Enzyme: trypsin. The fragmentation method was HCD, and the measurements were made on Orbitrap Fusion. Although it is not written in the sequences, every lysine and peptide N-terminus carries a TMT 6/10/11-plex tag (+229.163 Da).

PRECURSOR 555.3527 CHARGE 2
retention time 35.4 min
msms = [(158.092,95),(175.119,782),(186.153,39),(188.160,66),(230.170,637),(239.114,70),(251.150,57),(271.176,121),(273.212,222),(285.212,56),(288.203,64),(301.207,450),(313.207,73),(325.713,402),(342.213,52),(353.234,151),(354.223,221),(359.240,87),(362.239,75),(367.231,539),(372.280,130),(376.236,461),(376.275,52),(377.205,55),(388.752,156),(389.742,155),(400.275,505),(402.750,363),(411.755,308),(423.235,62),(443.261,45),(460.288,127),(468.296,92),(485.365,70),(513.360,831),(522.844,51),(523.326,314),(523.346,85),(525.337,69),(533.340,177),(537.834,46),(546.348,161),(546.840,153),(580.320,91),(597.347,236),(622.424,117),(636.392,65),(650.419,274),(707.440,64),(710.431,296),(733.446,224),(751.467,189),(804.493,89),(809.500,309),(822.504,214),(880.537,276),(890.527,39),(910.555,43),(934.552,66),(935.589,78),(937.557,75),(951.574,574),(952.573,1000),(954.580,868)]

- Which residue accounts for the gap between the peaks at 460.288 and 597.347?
  Observed 137.059, residue mass 137.059, matched to histidine (H).

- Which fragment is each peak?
  175.12 y(1) | 288.20 y(2) | 359.24 y(3) | 460.29 y(4) | 597.35 y(5) | 710.43 y(6) | 809.50 y(7) | 301.21 b(1) | 400.28 b(2) | 513.36 b(3) | 650.42 b(4) | 325.71 b(4)++ | 751.47 b(5) | 376.24 b(5)++ | 822.50 b(6) | 411.76 b(6)++ | 935.59 b(7) | 468.30 b(7)++ | 158.09 y(1)-NH3 | 271.18 y(2)-NH3 | 342.21 y(3)-NH3 | 443.26 y(4)-NH3 | 580.32 y(5)-NH3 | 367.23 b(5)-H2O++ | 804.49 b(6)-H2O | 402.75 b(6)-H2O++ | 273.21 a(1) | 372.28 a(2) | 485.37 a(3) | 622.42 a(4) | 546.35 precursor-H2O++ | 546.84 precursor-NH3++ | 239.11 int(HT) | 251.15 int(LH) | 423.24 int(LHTA) | 230.17 tag ion

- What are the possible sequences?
  AVLHTALR - high